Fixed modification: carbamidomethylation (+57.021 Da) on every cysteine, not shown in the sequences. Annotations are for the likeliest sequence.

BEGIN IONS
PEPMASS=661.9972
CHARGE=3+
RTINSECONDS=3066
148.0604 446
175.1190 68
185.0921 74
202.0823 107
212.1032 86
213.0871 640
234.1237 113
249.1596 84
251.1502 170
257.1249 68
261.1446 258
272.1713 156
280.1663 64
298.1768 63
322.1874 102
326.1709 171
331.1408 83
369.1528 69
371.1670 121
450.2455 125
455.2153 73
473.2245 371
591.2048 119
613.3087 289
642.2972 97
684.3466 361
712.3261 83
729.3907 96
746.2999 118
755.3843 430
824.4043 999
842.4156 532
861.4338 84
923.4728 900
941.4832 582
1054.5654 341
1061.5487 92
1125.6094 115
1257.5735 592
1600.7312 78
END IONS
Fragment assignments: 824.4043 -> b8-H2O; 923.4728 -> b9-H2O; 213.0871 -> int PD; 941.4832 -> b9; 842.4156 -> b8; 148.0604 -> y1; 755.3843 -> b7; 473.2245 -> y4; 684.3466 -> b6; 1054.5654 -> b10; 613.3087 -> b5; 261.1446 -> y2; 326.1709 -> int PDI; 251.1502 -> b2; 450.2455 -> b4; 1125.6094 -> b11; 202.0823 -> int SN; 322.1874 -> b3; 212.1032 -> int NP; 185.0921 -> int PD-CO; 455.2153 -> y4-H2O; 257.1249 -> int AGQ
Candidate: IHAQYAASVLAGQSNPDIE
Certainty: confident
Other possibilities: none
Modifications: none
Precursor mass error: +0.0 ppm
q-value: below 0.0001
Residues the ladder does not order: I1-H2, G12-N15, P16-D17

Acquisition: Sample: Schistosoma mansoni. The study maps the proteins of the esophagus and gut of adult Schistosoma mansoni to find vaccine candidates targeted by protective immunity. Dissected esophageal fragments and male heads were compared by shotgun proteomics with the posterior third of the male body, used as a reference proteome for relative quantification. Recorded for this sample: material: esophageal fragment; time: adult, 45 days after mouse infection. Protein cleavage by trypsin.